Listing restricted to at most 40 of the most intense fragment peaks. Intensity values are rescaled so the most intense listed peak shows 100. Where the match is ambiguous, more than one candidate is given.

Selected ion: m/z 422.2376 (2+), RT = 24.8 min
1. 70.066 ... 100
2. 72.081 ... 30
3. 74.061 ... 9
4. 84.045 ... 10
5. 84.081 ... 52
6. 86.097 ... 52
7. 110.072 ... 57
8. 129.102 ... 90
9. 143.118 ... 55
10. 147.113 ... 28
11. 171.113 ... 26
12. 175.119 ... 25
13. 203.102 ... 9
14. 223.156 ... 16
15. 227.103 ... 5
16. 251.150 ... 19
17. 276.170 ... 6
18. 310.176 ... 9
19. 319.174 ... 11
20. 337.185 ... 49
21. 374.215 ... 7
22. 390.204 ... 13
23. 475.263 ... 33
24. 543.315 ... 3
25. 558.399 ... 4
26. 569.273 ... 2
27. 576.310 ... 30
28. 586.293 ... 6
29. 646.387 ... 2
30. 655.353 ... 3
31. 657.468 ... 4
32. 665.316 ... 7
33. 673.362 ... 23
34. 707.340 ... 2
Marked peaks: y1 (175.119), y3 (374.215), y4 (475.263), y5 (576.310), y6 (673.362), y6^2 (337.185), b2 (171.113), y6-H2O (655.353), a2 (143.118), int TT (203.102), imm P (70.066), imm T (74.061), imm Q-NH3 (84.045), imm L/I (86.097)
Likeliest peptide: GLPTTAQR [99%]
Mods: none
Formula: C35H62N12O12
Theoretical neutral mass: 842.4610 Da
Explained intensity: 54%
Backbone bonds with an ion: 5 of 7
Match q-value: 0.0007
Organism: Mus musculus
Neutral mass: 842.461 Da

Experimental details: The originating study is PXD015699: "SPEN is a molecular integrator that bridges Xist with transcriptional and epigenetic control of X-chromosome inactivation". This one is from Mus musculus. Sample details: material: nuclear extract; extract: GFP-trap immunoprecipitate. The digestion used trypsin. Instrument: Q Exactive HF-X, HCD.